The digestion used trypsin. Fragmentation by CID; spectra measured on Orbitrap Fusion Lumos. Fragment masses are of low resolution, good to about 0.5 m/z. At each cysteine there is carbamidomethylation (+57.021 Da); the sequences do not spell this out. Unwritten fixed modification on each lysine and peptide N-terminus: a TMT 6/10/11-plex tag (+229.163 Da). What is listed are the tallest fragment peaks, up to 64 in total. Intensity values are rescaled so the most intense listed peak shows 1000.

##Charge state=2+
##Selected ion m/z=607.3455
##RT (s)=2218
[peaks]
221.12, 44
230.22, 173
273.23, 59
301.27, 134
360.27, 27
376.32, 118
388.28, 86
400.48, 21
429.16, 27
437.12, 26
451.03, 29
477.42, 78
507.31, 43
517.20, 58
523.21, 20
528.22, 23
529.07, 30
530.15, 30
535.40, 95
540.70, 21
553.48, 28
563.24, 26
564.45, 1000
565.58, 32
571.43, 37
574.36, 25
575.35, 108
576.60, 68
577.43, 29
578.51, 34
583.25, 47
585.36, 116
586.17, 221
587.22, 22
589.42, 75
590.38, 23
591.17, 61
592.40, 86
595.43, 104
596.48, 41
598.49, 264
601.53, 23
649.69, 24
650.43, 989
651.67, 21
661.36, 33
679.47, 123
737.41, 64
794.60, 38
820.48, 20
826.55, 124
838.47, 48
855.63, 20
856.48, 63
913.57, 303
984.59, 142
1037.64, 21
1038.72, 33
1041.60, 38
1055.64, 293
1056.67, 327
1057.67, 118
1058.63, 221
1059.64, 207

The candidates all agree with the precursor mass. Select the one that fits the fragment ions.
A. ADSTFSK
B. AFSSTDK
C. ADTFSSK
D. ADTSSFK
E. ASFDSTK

Option: E; peptide: ASFDSTK.

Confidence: 0.99
Fragment assignments:
- a1, 273.23
- b1, 301.27
- a2, 360.27
- y1, 376.32
- b2, 388.28
- y2, 477.42
- a3, 507.31
- b3, 535.40
- y3, 564.45
- y3 isotope, 565.58
- precursor-H2O++, 598.49
- b4, 650.43
- y4-H2O, 661.36
- y4, 679.47
- b5, 737.41
- b6-H2O, 820.48
- y5, 826.55
- b6, 838.47
- y6, 913.57